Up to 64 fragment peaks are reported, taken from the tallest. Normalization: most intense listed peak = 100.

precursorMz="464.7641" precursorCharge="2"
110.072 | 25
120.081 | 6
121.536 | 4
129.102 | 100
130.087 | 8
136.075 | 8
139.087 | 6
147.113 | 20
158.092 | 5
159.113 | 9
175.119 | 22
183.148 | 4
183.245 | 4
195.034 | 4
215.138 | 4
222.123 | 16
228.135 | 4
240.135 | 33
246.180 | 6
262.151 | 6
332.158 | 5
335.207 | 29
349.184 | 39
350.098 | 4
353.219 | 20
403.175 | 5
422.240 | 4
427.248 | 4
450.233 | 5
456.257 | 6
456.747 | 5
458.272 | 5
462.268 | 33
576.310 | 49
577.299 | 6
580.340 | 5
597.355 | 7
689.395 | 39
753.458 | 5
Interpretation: (-17.03)-QKLNLSSR
Match confidence: high
Mods: cyclisation to pyroglutamate on the N-terminus | Calculated monoisotopic mass: 927.5138 Da | Precursor error: -0.1 ppm | Share of listed intensity explained: 54% | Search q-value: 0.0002 | Protein match: Myosin-10 (MYH10, P35580) | Residues: 1330-1337 | Taxon: Homo sapiens | Order not fixed by the main ion series: Q1-K2
Peaks accounted for:
158.092: y1-17
175.119: y1
222.123: b2-18
228.135: int(LN)
240.135: b2
262.151: y2
332.158: y3-17
335.207: b3-18
349.184: y3
353.219: b3
450.233: b4-17
462.268: y4
576.310: y5
580.340: b5
689.395: y6

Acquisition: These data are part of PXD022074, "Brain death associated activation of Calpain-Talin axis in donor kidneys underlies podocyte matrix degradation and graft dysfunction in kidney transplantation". Taxon: Homo sapiens. Sample details: run type: fraction series; material: kidney cortex biopsy, pooled; fraction: gel slice 05. Enzymatic digestion was performed using trypsin. MS instrument: Q Exactive HF.